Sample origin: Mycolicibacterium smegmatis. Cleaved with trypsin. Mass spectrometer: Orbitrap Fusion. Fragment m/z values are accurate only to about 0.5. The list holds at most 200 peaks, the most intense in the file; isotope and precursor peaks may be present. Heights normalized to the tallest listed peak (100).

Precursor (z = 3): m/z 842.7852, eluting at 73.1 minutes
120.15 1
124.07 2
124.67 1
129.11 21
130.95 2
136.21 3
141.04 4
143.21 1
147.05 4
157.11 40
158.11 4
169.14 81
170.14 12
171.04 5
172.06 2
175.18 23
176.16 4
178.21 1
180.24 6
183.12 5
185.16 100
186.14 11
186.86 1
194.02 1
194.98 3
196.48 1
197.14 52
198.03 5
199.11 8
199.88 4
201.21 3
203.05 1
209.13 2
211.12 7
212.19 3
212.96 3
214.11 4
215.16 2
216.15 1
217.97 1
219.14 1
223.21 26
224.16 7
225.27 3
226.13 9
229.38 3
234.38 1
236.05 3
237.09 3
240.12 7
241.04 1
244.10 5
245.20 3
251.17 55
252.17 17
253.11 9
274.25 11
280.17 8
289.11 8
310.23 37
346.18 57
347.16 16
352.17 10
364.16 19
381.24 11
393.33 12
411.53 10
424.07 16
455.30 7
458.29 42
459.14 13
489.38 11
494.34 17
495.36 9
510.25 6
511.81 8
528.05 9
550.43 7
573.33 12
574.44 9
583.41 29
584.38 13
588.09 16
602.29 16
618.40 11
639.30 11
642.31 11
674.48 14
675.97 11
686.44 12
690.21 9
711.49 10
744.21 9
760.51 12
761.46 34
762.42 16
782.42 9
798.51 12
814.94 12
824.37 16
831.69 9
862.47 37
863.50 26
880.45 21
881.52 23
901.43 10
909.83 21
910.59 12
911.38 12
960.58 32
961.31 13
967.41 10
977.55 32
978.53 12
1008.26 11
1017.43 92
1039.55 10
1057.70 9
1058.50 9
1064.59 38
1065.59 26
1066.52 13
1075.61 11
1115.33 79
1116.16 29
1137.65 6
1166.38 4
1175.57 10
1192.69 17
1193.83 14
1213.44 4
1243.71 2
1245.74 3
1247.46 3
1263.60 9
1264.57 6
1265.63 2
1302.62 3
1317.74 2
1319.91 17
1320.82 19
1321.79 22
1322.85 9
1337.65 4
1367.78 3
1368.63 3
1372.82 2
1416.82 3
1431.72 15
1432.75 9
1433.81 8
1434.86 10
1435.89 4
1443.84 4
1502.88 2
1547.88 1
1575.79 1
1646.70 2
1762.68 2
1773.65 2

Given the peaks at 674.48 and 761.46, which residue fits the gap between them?
It works out to 86.98, which fits serine (S) (residue mass 87.03).

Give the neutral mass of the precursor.
Take the m/z, subtract 1.00728, multiply what remains by 3, and you get 2525.334 Da.

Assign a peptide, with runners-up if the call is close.
ALLPVLTGDKSPAAQSDTSTDALVR
Probability correct: 99%

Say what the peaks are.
{"175.18": "y1", "274.25": "y2", "458.29": "y4", "573.33": "y5", "674.48": "y6", "761.46": "y7", "381.24": "y7 2+", "862.47": "y8", "977.55": "y9", "489.38": "y9 2+", "1064.59": "y10", "1263.60": "y12", "1431.72": "y14", "881.52": "y17 2+", "960.58": "y19 2+", "1017.43": "y20 2+", "1115.33": "y22 2+", "185.16": "b2", "494.34": "b5", "880.45": "b9", "1175.57": "y11-NH3", "1057.70": "y21-H2O 2+", "280.17": "b3-H2O", "157.11": "y1-H2O or a2", "1192.69": "b12 or y11", "459.14": "y4 13C", "762.42": "y7 13C", "863.50": "y8 13C", "978.53": "y9 13C", "1065.59": "y10 13C", "1264.57": "y12 13C", "1432.75": "y14 13C"}

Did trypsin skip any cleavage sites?
The count is 1, after K10.

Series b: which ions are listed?
b2, b5 and b9.

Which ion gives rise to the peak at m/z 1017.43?
The peak at m/z 1017.43 is the ion y20 2+, which here means the last 20 residues (LTGDKSPAAQSDTSTDALVR), charge 2+.